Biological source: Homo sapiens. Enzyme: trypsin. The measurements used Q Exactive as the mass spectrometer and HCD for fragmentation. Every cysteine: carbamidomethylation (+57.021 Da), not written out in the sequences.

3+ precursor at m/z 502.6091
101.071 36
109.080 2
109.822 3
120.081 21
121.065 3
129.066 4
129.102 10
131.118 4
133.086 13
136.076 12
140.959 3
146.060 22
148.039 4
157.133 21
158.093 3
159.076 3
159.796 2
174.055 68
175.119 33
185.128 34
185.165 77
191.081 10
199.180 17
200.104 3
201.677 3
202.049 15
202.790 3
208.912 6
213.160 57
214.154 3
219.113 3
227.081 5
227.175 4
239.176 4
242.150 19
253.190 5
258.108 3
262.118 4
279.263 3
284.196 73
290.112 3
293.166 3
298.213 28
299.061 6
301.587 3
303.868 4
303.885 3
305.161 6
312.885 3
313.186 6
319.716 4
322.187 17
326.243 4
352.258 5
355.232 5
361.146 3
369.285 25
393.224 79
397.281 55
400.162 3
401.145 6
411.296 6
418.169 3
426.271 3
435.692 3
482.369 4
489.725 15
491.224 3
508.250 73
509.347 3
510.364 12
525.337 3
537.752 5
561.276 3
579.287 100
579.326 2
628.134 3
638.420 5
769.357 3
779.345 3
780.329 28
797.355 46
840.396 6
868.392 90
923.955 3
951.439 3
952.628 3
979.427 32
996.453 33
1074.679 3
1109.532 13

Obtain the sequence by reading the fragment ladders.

Converting the precursor at m/z 502.6091 (3+) to neutral mass gives 1504.805 Da.

y series, C-terminal residue first, counted from water plus a proton (19.018):
y1 175.119: +156.101 = R
y2 322.187: +147.068 = F
y3 393.224: +71.037 = A
y4 508.250: +115.026 = D
y5 579.287: +71.037 = A
y? 797.355: +218.068 = possibly A + M(+15.99), or M + S
y? 868.392: +71.037 = A
y? 996.453: +128.061 = Q
y? 1109.532: +113.079 = L/I
What is left from the last y ion to MH+: 396.28 = a gap of unknown composition

b ions: N-terminus first, starting mass one proton (1.007):
b2 213.160: +212.153 = possibly L/I + V
b3 284.196: +71.036 = A
b4 397.281: +113.085 = L/I
b5 510.364: +113.083 = L/I
b6 638.420: +128.056 = Q

The steps fix [gap 212.153]ALLQA[gap 218.068]ADAFR, where a mass stands for residues that they leave open. L stands for leucine or isoleucine, which have the same mass.

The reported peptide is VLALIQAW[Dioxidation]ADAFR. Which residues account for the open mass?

Gap 212.153 -> VL (212.152)
Gap 218.068 -> W[Dioxidation] (218.069)
Total: 1504.804 Da calculated, 1504.805 Da from the precursor.

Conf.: strong
Labelled peaks:
- y5, 579.287
- y7, 868.392
- y3, 393.224
- a2, 185.165
- b3, 284.196
- y4, 508.250
- b2, 213.160
- b4, 397.281
- y6, 797.355
- imm(Q), 101.071
- LA internal, 185.128
- y1, 175.119
- y8, 996.453
- y8-NH3, 979.427
- LAL internal, 298.213
- y6-NH3, 780.329
- a4, 369.285
- imm(F), 120.081
- LA-CO internal, 157.133
- IQ internal, 242.150
- LI-CO internal, 199.180
- y2, 322.187
- y8-H2O 2+, 489.725
- y9, 1109.532
- b5, 510.364
- y2-NH3, 305.161
- LALI internal, 411.296
- IQA internal, 313.186
- LIQ internal, 355.232
- b6, 638.420
- AW[Dioxidation]-CO internal, 262.118
- a5, 482.369
- LI internal, 227.175
- y4-NH3, 491.224
- AW[Dioxidation] internal, 290.112
- y5-H2O, 561.276
- ADA internal, 258.108
- QAW[Dioxidation] internal, 418.169
- y6-H2O, 779.345
- y1-NH3, 158.093
- AF internal, 219.113
- QA internal, 200.104
- ALIQ internal, 426.271
- IQ-CO internal, 214.154